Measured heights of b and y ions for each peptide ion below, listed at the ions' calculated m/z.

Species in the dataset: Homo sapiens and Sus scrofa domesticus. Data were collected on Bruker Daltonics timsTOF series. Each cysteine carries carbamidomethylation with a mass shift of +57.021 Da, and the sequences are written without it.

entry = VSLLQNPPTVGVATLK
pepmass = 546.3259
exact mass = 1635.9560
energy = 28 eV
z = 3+
Product m/z,int,ion
300.192,1.000,b3
413.276,0.295,b4
432.282,0.621,y4
443.274,0.348,y9^2+
491.800,0.970,y10^2+
548.822,0.720,y11^2+
588.372,0.735,y6
655.377,0.258,b6
669.393,0.076,y13^2+
687.440,0.424,y7
788.488,0.462,y8
885.540,0.523,y9
982.593,0.364,y10
1224.695,0.811,y12
//

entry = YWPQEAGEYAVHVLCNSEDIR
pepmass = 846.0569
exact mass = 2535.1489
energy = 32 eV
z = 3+
Product m/z,int,ion
288.203,0.510,y2
350.150,0.670,b2
704.304,0.640,b5
733.348,0.650,y6
775.341,0.330,b6
881.415,1.000,y15^2+
893.378,0.730,y7
916.933,0.530,y16^2+
961.405,0.590,b8
981.455,0.740,y17^2+
1006.462,0.110,y8
1067.470,0.660,b18^2+
1094.010,0.530,y19^2+
1105.531,0.230,y9
1242.590,0.590,y10
//

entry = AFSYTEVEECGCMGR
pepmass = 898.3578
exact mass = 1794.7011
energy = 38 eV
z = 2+
Product m/z,int,ion
232.140,0.634,y2
306.145,0.761,b3
363.181,1.000,y3
469.208,0.296,b4
523.212,0.282,y4
570.256,0.331,b5
580.233,0.570,y5
699.298,0.782,b6
740.264,0.514,y6
798.367,0.634,b7
869.306,0.528,y7
927.409,0.162,b8
998.349,0.352,y8
1056.452,0.211,b9
1097.417,0.317,y9
1226.460,0.310,y10
1327.508,0.070,y11
1490.571,0.070,y12
//

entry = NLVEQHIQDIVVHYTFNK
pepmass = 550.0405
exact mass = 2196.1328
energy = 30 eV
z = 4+
Product m/z,int,ion
261.156,0.434,y2
405.201,0.708,y6^2+
408.224,0.736,y3
454.735,0.396,y7^2+
509.272,0.736,y4
672.335,0.340,y5
738.896,1.000,y12^2+
807.425,0.802,y13^2+
809.394,0.509,y6
908.462,0.519,y7
1042.052,0.085,y17^2+
1120.615,0.490,y9
//

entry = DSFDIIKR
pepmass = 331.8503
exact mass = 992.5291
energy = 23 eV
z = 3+
Product m/z,int,ion
303.214,0.266,y2
322.708,0.226,y5^2+
350.135,0.174,b3
396.242,0.384,y6^2+
416.298,0.561,y3
529.382,0.302,y4
644.409,1.000,y5
791.477,0.138,y6
//

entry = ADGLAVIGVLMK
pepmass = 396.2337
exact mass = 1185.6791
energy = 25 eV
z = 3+
Product m/z,int,ion
278.153,0.563,y2
357.177,0.449,b4
391.237,1.000,y3
428.214,0.500,b5
527.282,0.367,b6
547.327,0.823,y5
660.411,0.335,y6
759.480,0.386,y7
//

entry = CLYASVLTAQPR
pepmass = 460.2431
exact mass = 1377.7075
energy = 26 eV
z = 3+
Product m/z,int,ion
272.172,0.702,y2
274.122,0.904,b2
400.230,0.426,y3
437.185,0.649,b3
471.267,0.830,y4
508.222,0.489,b4
572.315,0.958,y5
595.254,1.000,b5
685.399,0.096,y6
694.323,0.298,b6
//

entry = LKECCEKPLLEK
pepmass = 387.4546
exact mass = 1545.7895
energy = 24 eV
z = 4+
Product m/z,int,ion
276.155,0.166,y2
300.192,0.094,y5^2+
371.229,0.051,b3
389.239,0.889,y3
474.717,0.332,b7^2+
502.324,0.353,y4
523.244,0.255,b8^2+
531.260,0.272,b4
579.786,0.511,b9^2+
599.376,1.000,y5
653.312,0.306,y10^2+
691.290,0.319,b5
727.471,0.089,y6
820.333,0.238,b6
856.514,0.213,y7
948.428,0.204,b7
1016.544,0.183,y8
//

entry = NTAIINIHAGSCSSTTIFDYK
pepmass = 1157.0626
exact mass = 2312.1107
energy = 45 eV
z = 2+
Product m/z,int,ion
287.135,1.000,b3
400.219,0.626,b4
513.303,0.453,b5
572.271,0.493,y4
740.430,0.600,b7
877.489,0.560,b8
887.451,0.747,y7
1005.548,0.480,b10
//

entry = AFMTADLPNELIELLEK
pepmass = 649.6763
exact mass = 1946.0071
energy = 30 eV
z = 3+
Product m/z,int,ion
389.239,0.350,y3
429.271,0.377,y7^2+
599.340,0.470,y10^2+
631.366,0.503,y5
637.265,0.131,b6
655.882,0.339,y11^2+
744.450,1.000,y6
750.349,0.645,b7
857.534,0.552,y7
864.958,0.301,y15^2+
986.577,0.344,y8
1090.487,0.312,b10
1100.620,0.049,y9
1197.672,0.268,y10
//

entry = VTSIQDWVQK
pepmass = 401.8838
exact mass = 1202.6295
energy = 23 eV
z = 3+
Product m/z,int,ion
275.171,0.362,y2
280.663,1.000,y4^2+
288.155,0.362,b3
374.240,0.686,y3
401.239,0.667,b4
529.298,0.467,b5
560.319,0.714,y4
644.325,0.438,b6
675.346,0.457,y5
803.405,0.238,y6
830.404,0.409,b7
916.489,0.476,y7
//

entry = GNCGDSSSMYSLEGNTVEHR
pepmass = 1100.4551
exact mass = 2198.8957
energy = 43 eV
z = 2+
Product m/z,int,ion
332.102,1.000,b3
504.151,0.963,b5
765.247,0.716,b8
812.401,0.506,y7
1141.560,0.593,y10
1259.467,0.778,b12
1660.621,0.111,b16
//

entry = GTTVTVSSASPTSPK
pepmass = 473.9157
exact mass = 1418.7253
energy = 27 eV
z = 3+
Product m/z,int,ion
260.124,0.655,b3
308.669,0.718,y6^2+
331.198,0.636,y3
460.240,0.364,b5
529.298,0.709,y5
559.309,0.382,b6
616.330,1.000,y6
631.335,0.082,y13^2+
687.367,0.245,y7
774.399,0.436,y8
861.431,0.664,y9
1061.547,0.409,y11
//